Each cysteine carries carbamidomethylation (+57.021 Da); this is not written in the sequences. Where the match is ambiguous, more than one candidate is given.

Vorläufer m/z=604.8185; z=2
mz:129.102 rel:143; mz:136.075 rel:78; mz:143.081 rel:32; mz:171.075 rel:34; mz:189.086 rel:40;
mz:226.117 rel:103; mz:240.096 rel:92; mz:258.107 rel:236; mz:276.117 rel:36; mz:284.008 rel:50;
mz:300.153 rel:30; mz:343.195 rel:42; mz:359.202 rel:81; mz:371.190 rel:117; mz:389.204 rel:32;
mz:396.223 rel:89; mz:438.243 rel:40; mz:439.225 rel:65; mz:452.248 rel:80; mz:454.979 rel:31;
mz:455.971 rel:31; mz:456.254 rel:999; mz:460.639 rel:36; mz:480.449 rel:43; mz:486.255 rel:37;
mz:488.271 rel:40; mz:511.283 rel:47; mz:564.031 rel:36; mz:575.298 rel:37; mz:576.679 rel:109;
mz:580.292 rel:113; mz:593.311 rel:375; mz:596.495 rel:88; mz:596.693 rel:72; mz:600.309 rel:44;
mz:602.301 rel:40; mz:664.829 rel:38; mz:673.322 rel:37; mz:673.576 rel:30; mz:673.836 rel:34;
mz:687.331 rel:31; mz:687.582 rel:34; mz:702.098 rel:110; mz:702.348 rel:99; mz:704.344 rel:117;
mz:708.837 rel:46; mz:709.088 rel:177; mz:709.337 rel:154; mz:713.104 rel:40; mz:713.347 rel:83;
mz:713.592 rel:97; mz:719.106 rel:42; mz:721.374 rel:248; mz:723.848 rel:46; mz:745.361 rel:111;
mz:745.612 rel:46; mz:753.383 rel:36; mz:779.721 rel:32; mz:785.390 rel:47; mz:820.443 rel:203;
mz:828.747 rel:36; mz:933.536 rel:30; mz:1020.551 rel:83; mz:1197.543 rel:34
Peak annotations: 359.202: y3, 456.254: y4, 593.311: y5, 721.374: y6, 820.443: y7, 1020.551: y9, 189.086: b2, 276.117: b3, 389.204: b4, 488.271: b5, 753.383: b7, 438.243: y4-18, 439.225: y4-17, 575.298: y5-18, 704.344: y6-17, 171.075: b2-18, 258.107: b3-18, 371.190: b4-18
Interpretation: STSLVQHPPSR
Conf.: very high
Formula: C51H85N17O17; Monoisotopic mass: 1207.6309 Da; Precursor error: -7.0 ppm; Bonds covered: 7 of 10; From protein: PDZ domain-containing protein MAGIX (MAGIX, Q9H6Y5); Protein positions: 249-259; Measured neutral mass: 1207.622 Da; Order not shown by the fragments: S1-T2, P9-R11

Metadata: This one is from Homo sapiens. Method used for fragmentation: HCD.